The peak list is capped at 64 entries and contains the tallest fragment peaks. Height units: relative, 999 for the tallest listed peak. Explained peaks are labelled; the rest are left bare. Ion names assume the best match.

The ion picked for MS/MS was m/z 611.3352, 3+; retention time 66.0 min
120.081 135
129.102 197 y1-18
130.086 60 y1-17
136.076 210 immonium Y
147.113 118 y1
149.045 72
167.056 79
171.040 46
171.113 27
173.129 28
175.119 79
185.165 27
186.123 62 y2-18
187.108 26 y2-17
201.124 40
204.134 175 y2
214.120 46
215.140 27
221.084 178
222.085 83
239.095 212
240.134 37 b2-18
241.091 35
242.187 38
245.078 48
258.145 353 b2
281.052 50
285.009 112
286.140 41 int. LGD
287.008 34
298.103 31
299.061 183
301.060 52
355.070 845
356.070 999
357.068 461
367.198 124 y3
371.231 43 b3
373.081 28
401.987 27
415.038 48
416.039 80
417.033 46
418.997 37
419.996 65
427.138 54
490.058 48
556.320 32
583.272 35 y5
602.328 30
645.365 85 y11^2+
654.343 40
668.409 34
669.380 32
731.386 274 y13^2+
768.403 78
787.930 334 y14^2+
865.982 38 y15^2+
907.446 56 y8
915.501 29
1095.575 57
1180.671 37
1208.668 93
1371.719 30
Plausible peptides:
  TK[+27.9949]LGDILRPLNSEYGK - uncertain
  [+27.9949]-TKLGDILRPLNSEYGK - outside chance
  T[+27.9949]KLGDILRPLNSEYGK - outside chance
Neutral mass: 1830.984 Da

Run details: Recorded for this sample: organism: Undaria pinnatifida; medium: Provasoli enriched seawater; extract: acid-extracted histones, in-gel trypsin digest; method: Orbitrap Astral, data-dependent acquisition. Cleavage enzyme: trypsin. These are HCD spectra.